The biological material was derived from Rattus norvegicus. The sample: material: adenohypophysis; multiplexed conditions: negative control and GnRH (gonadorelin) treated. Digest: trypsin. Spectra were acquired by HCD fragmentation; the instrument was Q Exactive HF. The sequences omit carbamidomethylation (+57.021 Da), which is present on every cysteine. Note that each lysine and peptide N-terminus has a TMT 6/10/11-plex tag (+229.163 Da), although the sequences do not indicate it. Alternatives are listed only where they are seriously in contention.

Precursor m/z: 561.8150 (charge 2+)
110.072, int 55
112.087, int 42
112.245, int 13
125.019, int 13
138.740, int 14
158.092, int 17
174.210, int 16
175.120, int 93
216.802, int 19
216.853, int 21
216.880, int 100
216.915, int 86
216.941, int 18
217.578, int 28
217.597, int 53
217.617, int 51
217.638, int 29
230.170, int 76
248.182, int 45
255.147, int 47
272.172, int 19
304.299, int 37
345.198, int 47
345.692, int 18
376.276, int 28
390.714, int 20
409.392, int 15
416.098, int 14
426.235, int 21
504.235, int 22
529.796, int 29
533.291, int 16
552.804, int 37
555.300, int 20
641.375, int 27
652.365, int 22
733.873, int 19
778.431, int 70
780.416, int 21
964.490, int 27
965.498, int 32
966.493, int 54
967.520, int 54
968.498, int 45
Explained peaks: y1 +R 175.120, y2 +P 272.172, y6 641.375, y7 +H 778.431, b1 +D 345.198, b4 +HGL 652.365, b5 +Q 780.416, b5^2 390.714, b6^2 +A 426.235, y1-NH3 158.092, y2-NH3 255.147, precursor-H2O^2 552.804, immonium H 110.072, immonium R-NH3 112.087, intact tag 230.170
Candidates:
  DHGLQAPR [99%]
Mods: only the fixed ones | Theoretical neutral mass: 1121.6144 Da | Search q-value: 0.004 | From protein: MYC associated zinc finger protein (Maz, A0A8I5YBK6) | Position in protein: 628-635 | Observed mass: 1121.615 Da | Stretches of unproven order: G3-L4